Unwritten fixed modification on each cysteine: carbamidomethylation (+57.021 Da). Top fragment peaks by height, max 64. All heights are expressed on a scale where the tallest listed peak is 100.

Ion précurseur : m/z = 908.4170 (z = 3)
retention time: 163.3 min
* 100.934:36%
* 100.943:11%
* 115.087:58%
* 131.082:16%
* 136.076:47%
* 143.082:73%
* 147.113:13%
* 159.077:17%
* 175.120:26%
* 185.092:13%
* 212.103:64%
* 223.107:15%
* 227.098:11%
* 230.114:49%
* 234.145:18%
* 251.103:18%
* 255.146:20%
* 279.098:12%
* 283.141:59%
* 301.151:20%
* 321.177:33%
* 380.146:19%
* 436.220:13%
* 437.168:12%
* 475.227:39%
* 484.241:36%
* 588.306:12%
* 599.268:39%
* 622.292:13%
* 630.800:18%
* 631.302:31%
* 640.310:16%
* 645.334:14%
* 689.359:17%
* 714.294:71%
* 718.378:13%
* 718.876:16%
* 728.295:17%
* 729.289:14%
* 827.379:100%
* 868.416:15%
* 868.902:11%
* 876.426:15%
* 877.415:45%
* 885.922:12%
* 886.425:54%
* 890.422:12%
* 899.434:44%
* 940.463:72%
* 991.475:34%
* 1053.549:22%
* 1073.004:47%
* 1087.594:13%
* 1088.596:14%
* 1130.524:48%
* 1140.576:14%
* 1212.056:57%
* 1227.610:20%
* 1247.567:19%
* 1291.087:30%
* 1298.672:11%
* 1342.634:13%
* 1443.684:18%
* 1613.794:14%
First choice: AASAYDYGSSHGLTDSSLLLDDYSSK
Probability: 99%
Modified residues: none
Theoretical neutral mass: 2722.2246 Da
Error: +1.7 ppm
Intensity explained: 66%
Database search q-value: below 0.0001
Source protein: Myomesin-1 (MYOM1, P52179)
Residues: 86-111
Protein's organism: Homo sapiens
Observed mass: 2722.229 Da
Peak annotations:
| m/z | ion |
|---|---|
| 147.11 | y1 +K |
| 234.15 | y2 +S |
| 321.18 | y3 +S |
| 484.24 | y4 +Y |
| 599.27 | y5 +D |
| 714.29 | y6 +D |
| 827.38 | y7 +L |
| 940.46 | y8 +L |
| 1053.55 | y9 +L |
| 1140.58 | y10 +S |
| 1227.61 | y11 +S |
| 1342.63 | y12 +D |
| 1443.68 | y13 +T |
| 1613.79 | y15 +GL |
| 991.48 | y19²⁺ |
| 1073.00 | y20²⁺ +Y |
| 1130.52 | y21²⁺ +D |
| 1212.06 | y22²⁺ +Y |
| 1247.57 | y23²⁺ +A |
| 1291.09 | y24²⁺ +S |
| 143.08 | b2 +AA |
| 230.11 | b3 +S |
| 301.15 | b4 +A |
| 212.10 | b3-H2O |
| 283.14 | b4-H2O |
| 115.09 | a2 |
| 131.08 | int. AS-CO |
| 159.08 | int. AS |
| 223.11 | int. YS-CO |
| 251.10 | int. YS |
| 279.10 | int. YD |
| 437.17 | int. SAYD |
| 136.08 | imm Y |

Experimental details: The specimen is from Homo sapiens. Proteins were proteolysed with trypsin. Fragmentation technique: HCD.